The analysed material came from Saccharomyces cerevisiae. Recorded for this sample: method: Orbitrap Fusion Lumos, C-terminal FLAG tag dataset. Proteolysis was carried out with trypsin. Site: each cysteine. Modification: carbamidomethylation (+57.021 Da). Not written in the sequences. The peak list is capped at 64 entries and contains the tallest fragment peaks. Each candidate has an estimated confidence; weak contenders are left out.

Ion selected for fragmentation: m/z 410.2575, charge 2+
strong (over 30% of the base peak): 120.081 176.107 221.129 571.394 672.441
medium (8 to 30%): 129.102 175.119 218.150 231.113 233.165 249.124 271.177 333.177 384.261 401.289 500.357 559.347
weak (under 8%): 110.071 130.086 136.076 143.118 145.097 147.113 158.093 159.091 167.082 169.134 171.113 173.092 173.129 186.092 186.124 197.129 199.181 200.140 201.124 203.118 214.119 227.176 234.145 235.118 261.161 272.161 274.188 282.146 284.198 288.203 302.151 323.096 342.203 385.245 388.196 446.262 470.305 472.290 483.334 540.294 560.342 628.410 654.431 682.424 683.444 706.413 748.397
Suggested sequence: FTAVLLR (99%)
Monoisotopic mass: 818.5014 Da
Precursor mass error: -1.2 ppm
Bond coverage: 6 of 6
Species: Saccharomyces cerevisiae
Observed mass: 818.500 Da
Order taken from the database: none
Matched peaks:
- y1, 175.119
- y2, 288.203
- y3, 401.289
- y4, 500.357
- y5, 571.394
- y6, 672.441
- b2, 249.124
- y1-NH3, 158.093
- y2-NH3, 271.177
- y3-NH3, 384.261
- y4-NH3, 483.334
- y6-H2O, 654.431
- b2-H2O, 231.113
- b3-H2O, 302.151
- a2, 221.129
- int(AV-CO), 143.118
- int(TA-CO), 145.097
- int(AV), 171.113
- int(TA), 173.092
- int(LL-CO), 199.181
- int(LL), 227.176
- int(TAV), 272.161
- int(AVL), 284.198
- int(TAVL), 385.245
- imm F, 120.081